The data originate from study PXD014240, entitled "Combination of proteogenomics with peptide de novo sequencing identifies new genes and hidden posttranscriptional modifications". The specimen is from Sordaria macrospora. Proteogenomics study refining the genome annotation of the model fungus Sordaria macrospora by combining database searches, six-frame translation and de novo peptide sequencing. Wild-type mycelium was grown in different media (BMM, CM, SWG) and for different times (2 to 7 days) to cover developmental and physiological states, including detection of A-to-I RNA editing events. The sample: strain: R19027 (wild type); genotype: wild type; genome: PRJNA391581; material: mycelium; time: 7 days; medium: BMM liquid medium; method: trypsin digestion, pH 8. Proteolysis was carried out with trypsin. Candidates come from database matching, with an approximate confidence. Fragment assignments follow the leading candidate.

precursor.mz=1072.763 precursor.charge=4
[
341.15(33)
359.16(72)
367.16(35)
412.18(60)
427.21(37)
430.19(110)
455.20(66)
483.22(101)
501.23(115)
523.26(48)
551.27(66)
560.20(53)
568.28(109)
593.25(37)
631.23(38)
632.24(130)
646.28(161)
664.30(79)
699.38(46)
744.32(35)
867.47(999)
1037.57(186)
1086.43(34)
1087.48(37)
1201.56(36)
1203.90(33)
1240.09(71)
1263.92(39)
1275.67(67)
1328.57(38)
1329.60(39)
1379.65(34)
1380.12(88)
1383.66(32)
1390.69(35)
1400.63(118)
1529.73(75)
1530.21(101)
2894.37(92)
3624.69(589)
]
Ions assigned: y6 = 699.38, y8 = 867.47, y10 = 1037.57, y12 = 1275.67, y13 = 1390.69, y25 = 2894.37, y31 = 3624.69, b4 = 359.16, b5 = 430.19, b6 = 501.23, b7 = 664.30, b4-H2O = 341.15, b5-H2O = 412.18, b6-H2O = 483.22, b7-H2O = 646.28, int(PGNW) = 455.20, int(PGNWL) = 568.28
Likeliest peptide: AGETAAYPGNWLYETWSESDLKEWLDTHGIPAPQPTTR
Confidence: fairly high
Modified residues: none | Monoisotopic mass: 4287.0185 Da | Intensity explained: 70% | Bond coverage: 10 of 37 | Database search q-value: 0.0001 | Protein match: MSC1 protein (SMACR_07332, A0A8S8ZCX6) | Taxon: Sordaria macrospora | Measured neutral mass: 4287.023 Da